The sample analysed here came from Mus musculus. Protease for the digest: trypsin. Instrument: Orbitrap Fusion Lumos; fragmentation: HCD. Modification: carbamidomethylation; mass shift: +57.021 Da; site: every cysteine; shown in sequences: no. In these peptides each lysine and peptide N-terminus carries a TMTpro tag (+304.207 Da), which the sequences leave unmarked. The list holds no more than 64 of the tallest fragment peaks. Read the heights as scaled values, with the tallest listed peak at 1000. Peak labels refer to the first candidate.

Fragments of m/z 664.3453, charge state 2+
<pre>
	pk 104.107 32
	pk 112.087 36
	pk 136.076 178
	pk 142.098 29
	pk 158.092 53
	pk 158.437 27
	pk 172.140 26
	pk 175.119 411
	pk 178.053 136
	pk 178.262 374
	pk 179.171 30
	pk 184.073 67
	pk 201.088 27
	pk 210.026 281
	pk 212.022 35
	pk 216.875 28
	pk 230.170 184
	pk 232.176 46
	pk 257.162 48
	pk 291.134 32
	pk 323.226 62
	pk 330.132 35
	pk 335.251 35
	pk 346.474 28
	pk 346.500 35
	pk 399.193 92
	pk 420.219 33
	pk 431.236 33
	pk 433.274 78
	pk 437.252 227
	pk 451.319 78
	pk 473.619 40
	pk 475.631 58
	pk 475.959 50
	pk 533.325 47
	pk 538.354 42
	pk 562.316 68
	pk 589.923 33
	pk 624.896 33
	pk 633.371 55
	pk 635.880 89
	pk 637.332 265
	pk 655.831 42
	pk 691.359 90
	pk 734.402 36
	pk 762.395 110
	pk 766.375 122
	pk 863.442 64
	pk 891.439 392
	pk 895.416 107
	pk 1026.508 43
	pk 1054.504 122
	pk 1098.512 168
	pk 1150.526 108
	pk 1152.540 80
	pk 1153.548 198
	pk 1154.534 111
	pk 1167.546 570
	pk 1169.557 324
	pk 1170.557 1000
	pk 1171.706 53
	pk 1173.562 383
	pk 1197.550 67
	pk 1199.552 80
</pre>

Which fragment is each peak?
175.12 = y1 +R | 437.25 = y3 +YV | 637.33 = y5 +AE | 766.38 = y6 +E | 895.42 = y7 +E | 433.27 = b1 +Q | 562.32 = b2 +E | 691.36 = b3 +E | 762.40 = b4 +A | 891.44 = b5 +E | 1054.50 = b6 +Y | 158.09 = y1-NH3 | 257.16 = y2-NH3 | 734.40 = a4 | 863.44 = a5 | 1026.51 = a6 | 655.83 = parent-NH3 2+ | 330.13 = EEA internal | 112.09 = imm R-NH3 | 136.08 = imm Y

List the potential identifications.
QEEAEYVR, very strong, 99%

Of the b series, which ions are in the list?
b1, b2, b3, b4, b5 and b6.

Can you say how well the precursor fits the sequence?
The deviation from the calculated m/z of 664.3443 is +1.5 ppm.

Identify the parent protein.
Adapter molecule crk (Crk, Q64010), residues 131 to 138.

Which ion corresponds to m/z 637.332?
For m/z 637.332, the assignment is y5: the last 5 residues (AEYVR), charge 1+.